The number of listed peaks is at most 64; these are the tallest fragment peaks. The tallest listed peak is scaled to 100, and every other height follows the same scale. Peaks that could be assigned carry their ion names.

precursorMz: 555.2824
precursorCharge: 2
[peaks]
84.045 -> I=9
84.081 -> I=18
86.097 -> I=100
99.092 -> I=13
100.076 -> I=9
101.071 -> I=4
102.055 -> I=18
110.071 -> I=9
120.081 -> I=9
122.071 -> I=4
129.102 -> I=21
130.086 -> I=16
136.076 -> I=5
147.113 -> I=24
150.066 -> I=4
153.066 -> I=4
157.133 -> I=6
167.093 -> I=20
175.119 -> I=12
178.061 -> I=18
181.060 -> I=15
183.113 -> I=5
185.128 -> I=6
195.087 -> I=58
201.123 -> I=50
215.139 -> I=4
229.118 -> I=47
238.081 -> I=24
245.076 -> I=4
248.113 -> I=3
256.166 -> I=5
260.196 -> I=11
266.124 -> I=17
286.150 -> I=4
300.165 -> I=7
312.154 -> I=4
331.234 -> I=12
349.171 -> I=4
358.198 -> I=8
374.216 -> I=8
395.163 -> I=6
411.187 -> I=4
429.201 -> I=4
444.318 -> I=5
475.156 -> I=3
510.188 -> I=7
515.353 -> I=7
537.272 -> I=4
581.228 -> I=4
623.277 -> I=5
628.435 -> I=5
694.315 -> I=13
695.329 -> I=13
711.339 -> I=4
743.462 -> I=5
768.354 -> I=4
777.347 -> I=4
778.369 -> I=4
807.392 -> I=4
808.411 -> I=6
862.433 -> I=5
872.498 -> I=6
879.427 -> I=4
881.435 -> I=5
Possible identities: unassigned

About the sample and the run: Organism: Xenopus tropicalis. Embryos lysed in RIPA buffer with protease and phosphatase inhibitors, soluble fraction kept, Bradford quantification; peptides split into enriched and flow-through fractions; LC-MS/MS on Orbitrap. Sample conditions: material: whole embryo lysate, soluble fraction; genotype: mink1 crispant; treatment: Cas9 with mink1 sgRNA injection; time: stage 12. Instrument for these spectra: LTQ Orbitrap Elite.